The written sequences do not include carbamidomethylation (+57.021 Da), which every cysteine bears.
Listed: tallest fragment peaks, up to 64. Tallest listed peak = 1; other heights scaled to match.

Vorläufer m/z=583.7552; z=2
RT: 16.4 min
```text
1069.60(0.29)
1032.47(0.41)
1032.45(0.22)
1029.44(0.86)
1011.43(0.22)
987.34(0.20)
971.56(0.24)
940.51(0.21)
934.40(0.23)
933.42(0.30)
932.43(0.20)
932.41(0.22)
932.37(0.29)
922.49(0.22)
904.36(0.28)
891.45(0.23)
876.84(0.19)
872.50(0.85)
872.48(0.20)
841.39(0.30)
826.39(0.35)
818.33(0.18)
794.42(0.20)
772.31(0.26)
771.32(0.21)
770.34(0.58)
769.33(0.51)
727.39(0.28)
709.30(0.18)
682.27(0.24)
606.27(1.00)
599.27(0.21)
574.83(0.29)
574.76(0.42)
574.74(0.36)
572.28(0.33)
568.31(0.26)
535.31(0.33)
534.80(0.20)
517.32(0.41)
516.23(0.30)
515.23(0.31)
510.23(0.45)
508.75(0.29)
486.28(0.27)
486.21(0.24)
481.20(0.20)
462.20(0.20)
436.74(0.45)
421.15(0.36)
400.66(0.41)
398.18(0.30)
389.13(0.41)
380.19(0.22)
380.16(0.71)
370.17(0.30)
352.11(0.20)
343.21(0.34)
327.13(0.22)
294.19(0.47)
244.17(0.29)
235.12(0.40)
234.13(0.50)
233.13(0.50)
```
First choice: HPYYPCMAK - 99%
Molecular formula: C53H75N13O13S2 | Precursor mass error: -7.7 ppm | Explained intensity: 27% | Bonds covered: 5 of 8
What each peak is: y5 = 606.27, y8 = 1029.44, b3-H2O = 380.16, y6 = 769.33, precursor-H2O++ = 574.76, b6-H2O++ = 400.66, b2 = 235.12, internal YPC = 421.15, y8++ = 515.23, b3 = 398.18, y7 = 932.41, b6 = 818.33

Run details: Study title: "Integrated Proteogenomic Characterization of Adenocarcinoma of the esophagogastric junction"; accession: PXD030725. Species: Homo sapiens. Sample conditions: material: esophagogastric junction tissue. The digest was prepared with trypsin. Spectra from autoflex.